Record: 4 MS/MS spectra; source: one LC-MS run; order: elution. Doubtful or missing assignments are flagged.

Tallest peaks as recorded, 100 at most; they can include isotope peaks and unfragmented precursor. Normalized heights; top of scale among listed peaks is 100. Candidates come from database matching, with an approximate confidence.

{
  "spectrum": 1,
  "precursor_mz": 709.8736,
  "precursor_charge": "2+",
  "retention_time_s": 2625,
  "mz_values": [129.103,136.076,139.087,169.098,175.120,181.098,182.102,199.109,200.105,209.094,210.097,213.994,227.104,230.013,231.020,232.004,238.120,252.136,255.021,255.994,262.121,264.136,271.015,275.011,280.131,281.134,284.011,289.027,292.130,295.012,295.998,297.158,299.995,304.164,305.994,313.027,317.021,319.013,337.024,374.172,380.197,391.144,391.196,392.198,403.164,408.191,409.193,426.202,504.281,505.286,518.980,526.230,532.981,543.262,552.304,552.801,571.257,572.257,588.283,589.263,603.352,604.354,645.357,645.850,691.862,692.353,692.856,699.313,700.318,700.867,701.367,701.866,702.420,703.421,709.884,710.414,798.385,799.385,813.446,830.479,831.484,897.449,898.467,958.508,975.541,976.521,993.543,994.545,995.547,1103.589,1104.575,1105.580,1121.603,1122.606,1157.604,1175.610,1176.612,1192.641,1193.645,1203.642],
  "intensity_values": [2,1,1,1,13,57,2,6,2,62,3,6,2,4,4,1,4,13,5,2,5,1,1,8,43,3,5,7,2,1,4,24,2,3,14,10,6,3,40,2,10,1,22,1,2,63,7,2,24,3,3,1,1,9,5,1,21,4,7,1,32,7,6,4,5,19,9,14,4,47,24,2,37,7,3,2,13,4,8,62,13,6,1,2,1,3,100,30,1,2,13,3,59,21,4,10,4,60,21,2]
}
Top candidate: (+42.01)-SPAQYQVVLSER
Chance of being right: 0.99
Also possible: none in contention
Modified residues: acetylation on the N-terminus
Annotated peaks: Imm-Y 136.076, internal-PA 169.098, y1 175.120, a2 199.109, internal-AQ 200.105, b2-H2O 209.094, b2-H2O isotope 210.097, b2 227.104, internal-QY-CO 264.136, b3-H2O 280.131, b3-H2O isotope 281.134, internal-QY 292.130, internal-PAQ 297.158, y2 304.164, y3-NH3 374.172, y3 391.196, y3 isotope 392.198, b4-H2O 408.191, b4-H2O isotope 409.193, b4 426.202, y4 504.281, y4 isotope 505.286, y9-H2O^2+ 552.304, y9-H2O^2+ isotope 552.801, b5-H2O 571.257, b5-H2O isotope 572.257, internal-PAQYQ 588.283, b5 589.263, y5 603.352, y5 isotope 604.354, y11^2+ 645.357, b6-H2O 699.313, b6-H2O isotope 700.318, precursor-H2O^2+ 700.867, precursor-H2O^2+ isotope 701.367, precursor-H2O^2+ 2nd isotope 701.866, y6 702.420, y6 isotope 703.421, b7-H2O 798.385, b7-H2O isotope 799.385, y7-NH3 813.446, y7 830.479, y7 isotope 831.484, b8-H2O 897.449, y8-H2O 975.541, y8-NH3 976.521, y8 993.543, y8 isotope 994.545, y8 2nd isotope 995.547, y9-H2O 1103.589, y9-NH3 1104.575, y9-NH3 isotope 1105.580, y9 1121.603, y9 isotope 1122.606, y10-NH3 1175.610, y10-NH3 isotope 1176.612, y10 1192.641, y10 isotope 1193.645

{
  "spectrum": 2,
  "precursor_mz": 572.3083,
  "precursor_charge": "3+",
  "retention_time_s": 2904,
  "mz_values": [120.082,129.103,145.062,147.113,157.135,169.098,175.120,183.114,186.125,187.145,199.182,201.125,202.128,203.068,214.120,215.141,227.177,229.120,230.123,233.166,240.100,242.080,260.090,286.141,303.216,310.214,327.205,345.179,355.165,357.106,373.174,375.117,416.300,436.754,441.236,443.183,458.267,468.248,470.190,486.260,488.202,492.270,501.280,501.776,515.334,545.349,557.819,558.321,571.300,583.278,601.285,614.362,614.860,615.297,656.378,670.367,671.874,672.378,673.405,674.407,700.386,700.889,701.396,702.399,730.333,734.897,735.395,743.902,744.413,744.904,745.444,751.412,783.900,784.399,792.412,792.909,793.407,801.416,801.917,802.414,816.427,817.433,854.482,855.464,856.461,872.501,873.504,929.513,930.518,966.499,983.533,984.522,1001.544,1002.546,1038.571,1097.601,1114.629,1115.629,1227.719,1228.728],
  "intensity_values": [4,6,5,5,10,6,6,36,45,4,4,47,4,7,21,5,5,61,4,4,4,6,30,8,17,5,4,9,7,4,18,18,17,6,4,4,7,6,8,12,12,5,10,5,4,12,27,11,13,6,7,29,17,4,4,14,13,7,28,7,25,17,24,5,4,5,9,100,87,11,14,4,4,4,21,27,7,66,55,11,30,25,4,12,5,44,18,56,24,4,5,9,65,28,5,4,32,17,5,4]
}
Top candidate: LDSGDLLQ(+0.98)QAQEIRK
Chance of being right: 0.99
Also possible: none in contention
Modified residues: deamidation on Q8
Annotated peaks: y1-H2O 129.103, internal-SG 145.062, y1 147.113, internal-LL-CO 199.182, a2 201.125, a2 isotope 202.128, internal-DS 203.068, internal-LL 227.177, b2 229.120, b2 isotope 230.123, internal-DSG-H2O 242.080, internal-DSG 260.090, internal-GDL 286.141, y2 303.216, a4 345.179, b4-H2O 355.165, b4 373.174, internal-DSGD 375.117, y3 416.300, y7^2+ 436.754, b5-H2O 470.190, b5 488.202, y8-H2O^2+ 492.270, y8^2+ 501.280, y4 545.349, y9^2+ 557.819, y9^2+ isotope 558.321, b6-H2O 583.278, b6 601.285, y10^2+ 614.362, y10^2+ isotope 614.860, y5-NH3 656.378, y11^2+ 671.874, y11^2+ isotope 672.378, y5 673.405, y5 isotope 674.407, y12^2+ 700.386, y12^2+ isotope 700.889, y12^2+ 2nd isotope 701.396, y13-H2O^2+ 734.897, y13-NH3^2+ 735.395, y13^2+ 743.902, y14-H2O^2+ 792.412, y14-NH3^2+ 792.909, y14-NH3^2+ isotope 793.407, y14^2+ 801.416, y14^2+ isotope 801.917, y14^2+ 2nd isotope 802.414, y7 872.501, y7 isotope 873.504, y8-H2O 983.533, y8-NH3 984.522, y8 1001.544, y8 isotope 1002.546, y9-NH3 1097.601, y9 1114.629, y9 isotope 1115.629, y10 1227.719, y10 isotope 1228.728

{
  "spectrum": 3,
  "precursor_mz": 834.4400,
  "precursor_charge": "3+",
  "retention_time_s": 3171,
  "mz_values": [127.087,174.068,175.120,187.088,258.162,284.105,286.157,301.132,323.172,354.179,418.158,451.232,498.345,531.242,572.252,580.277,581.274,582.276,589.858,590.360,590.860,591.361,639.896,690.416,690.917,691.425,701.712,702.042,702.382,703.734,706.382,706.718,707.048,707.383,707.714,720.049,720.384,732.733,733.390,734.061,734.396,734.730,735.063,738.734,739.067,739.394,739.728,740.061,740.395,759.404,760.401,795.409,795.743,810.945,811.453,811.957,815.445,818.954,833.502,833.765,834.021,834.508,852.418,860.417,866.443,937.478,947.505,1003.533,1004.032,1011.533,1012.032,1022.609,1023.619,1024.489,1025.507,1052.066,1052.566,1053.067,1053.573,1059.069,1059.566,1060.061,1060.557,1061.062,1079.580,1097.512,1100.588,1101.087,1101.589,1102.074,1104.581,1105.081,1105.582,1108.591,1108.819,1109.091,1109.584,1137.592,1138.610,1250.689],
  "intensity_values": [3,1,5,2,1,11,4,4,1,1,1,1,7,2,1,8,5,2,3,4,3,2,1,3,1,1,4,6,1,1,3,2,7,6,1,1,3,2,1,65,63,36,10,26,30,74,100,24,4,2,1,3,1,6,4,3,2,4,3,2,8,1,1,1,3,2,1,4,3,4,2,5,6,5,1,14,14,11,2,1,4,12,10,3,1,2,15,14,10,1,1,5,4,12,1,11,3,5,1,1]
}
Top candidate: VWPPGAQEPC(+57.02)TVRPAQ(+0.98)VEPLLR
Chance of being right: 0.45
Also possible: VWPPGAQ(+0.98)EPC(+57.02)TVRPAQVEPLLR [0.45]
Too few site-determining ions to place the modification firmly.
Annotated peaks (first sequence): y1 175.120, a2 258.162, b2 286.157, y4 498.345, y12^2+ 690.416, y12^2+ isotope 690.917, y12^2+ 2nd isotope 691.425, y19^3+ 707.048, y19^3+ isotope 707.383, y19^3+ 2nd isotope 707.714, y20^3+ 739.394, y20^3+ isotope 739.728, y20^3+ 2nd isotope 740.061, y20^3+ 3rd isotope 740.395, y14^2+ 818.954, y16^2+ 947.505, y18^2+ 1011.533, y18^2+ isotope 1012.032, y19^2+ 1060.061, y19^2+ isotope 1060.557, y19^2+ 2nd isotope 1061.062, y20^2+ 1108.591, y20^2+ isotope 1109.091, y20^2+ 2nd isotope 1109.584

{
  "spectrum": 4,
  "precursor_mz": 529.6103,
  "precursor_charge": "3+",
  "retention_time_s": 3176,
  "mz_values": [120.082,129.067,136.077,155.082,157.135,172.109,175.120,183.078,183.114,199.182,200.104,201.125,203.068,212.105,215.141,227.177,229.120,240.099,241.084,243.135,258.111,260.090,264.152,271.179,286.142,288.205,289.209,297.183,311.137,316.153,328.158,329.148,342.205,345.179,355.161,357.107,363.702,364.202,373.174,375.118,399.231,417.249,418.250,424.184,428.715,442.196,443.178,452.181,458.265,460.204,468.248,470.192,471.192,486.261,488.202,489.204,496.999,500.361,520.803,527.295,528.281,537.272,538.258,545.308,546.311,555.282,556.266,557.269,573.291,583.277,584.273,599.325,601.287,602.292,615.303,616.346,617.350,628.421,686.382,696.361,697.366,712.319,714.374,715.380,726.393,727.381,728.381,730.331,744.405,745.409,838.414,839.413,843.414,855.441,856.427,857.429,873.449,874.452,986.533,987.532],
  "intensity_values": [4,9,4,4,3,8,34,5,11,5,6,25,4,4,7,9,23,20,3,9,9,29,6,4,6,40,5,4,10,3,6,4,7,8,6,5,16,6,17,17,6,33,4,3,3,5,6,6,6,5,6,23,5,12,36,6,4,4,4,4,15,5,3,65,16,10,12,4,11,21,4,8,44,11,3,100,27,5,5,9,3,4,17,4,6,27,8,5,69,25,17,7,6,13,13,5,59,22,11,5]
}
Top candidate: LDSGDLLQ(+0.98)QAQEIR
Chance of being right: 0.99
Also possible: none in contention
Modified residues: deamidation on Q8
Annotated peaks: internal-QA-CO 172.109, y1 175.120, internal-LL-CO 199.182, internal-QA 200.104, a2 201.125, internal-DS 203.068, internal-LQ(+0.98)-CO 215.141, internal-LL 227.177, b2 229.120, internal-LQ(+0.98) 243.135, internal-Q(+0.98)Q 258.111, internal-DSG 260.090, y4-H2O^2+ 264.152, y2-NH3 271.179, internal-GDL 286.142, y2 288.205, y2 isotope 289.209, b3 316.153, internal-Q(+0.98)QA 329.148, internal-DLL 342.205, a4 345.179, b4-H2O 355.161, y6-H2O^2+ 363.702, y6-H2O^2+ isotope 364.202, b4 373.174, internal-DSGD 375.118, y3 417.249, y3 isotope 418.250, y7-NH3^2+ 428.715, a5 460.204, b5-H2O 470.192, b5-H2O isotope 471.192, b5 488.202, b5 isotope 489.204, y4-H2O 527.295, y4 545.308, y4 isotope 546.311, a6 573.291, b6-H2O 583.277, y5-NH3 599.325, b6 601.287, b6 isotope 602.292, y5 616.346, y5 isotope 617.350, a7 686.382, b7-H2O 696.361, b7-H2O isotope 697.366, b7 714.374, b7 isotope 715.380, y6-H2O 726.393, y6-NH3 727.381, y6-NH3 isotope 728.381, y6 744.405, y6 isotope 745.409, b8 843.414, y7-H2O 855.441, y7-NH3 856.427, y7-NH3 isotope 857.429, y7 873.449, y7 isotope 874.452, y8 986.533, y8 isotope 987.532

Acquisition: organism=Homo sapiens. Digestion: trypsin. Fragmentation was carried out by HCD.